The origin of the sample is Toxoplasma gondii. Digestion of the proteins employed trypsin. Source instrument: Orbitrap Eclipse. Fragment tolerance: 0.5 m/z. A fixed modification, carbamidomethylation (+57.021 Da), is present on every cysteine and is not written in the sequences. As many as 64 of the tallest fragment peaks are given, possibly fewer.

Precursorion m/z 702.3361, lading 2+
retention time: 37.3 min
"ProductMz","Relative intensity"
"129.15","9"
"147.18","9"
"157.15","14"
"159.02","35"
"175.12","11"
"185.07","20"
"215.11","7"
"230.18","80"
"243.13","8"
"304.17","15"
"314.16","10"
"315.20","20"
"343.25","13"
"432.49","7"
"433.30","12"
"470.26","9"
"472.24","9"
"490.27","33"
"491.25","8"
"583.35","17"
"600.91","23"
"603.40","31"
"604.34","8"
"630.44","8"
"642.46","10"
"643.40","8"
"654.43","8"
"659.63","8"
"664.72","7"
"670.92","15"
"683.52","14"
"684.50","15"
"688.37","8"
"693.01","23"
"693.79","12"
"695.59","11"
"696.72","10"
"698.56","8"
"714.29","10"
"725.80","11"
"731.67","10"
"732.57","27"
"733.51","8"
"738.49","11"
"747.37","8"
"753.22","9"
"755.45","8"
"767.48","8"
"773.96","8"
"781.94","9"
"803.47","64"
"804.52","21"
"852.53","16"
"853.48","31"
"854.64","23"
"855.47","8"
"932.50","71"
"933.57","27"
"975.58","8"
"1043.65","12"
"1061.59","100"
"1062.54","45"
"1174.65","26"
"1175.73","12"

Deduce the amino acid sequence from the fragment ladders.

The neutral mass of the precursor (m/z 702.3361, 2+) is 1402.658 Da.

Reading from the C-terminal end, the y series starts at water plus a proton (19.018):
y1 175.12: +156.10 = R
y2 304.17: +129.05 = E
y3 433.30: +129.13 = E
y4 490.27: +56.97 = G
y5 603.40: +113.13 = L/I
y7 803.47: +200.07 = a gap consistent with A + E, or L/I + S, or T + V
y8 932.50: +129.03 = E
y9 1061.59: +129.09 = E
y10 1174.65: +113.06 = L/I
From the last y ion up to MH+: 229.01 = a gap consistent with D + N, or K/Q + T

b ions read from the N-terminal end; the starting point is a proton (1.007):
b2 159.02: +158.01 = a gap consistent with A + S, or G + T
b3 230.18: +71.16 = A
b4 343.25: +113.07 = L/I

Result: {158.01}ALEE{200.07}LGEER, incomplete where a mass is shown. Each L may be isoleucine.

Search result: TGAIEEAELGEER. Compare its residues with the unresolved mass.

158.01 = TG (calculated 158.069)
200.07 = AE (calculated 200.080)
Peptide mass: 1402.658 Da (calculated).

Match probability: 99%
Fragment assignments:
| m/z | ion |
|---|---|
| 175.12 | y1 |
| 304.17 | y2 |
| 433.30 | y3 |
| 490.27 | y4 |
| 603.40 | y5 |
| 803.47 | y7 |
| 932.50 | y8 |
| 1061.59 | y9 |
| 1174.65 | y10 |
| 159.02 | b2 |
| 230.18 | b3 |
| 343.25 | b4 |
| 157.15 | y1-H2O |
| 583.35 | b6-H2O |
| 654.43 | b7-H2O |
| 315.20 | a4 |
| 472.24 | b5 or y4-H2O |
| 491.25 | y4 iso1 |
| 604.34 | y5 iso1 |
| 804.52 | y7 iso1 |
| 933.57 | y8 iso1 |
| 1062.54 | y9 iso1 |
| 1175.73 | y10 iso1 |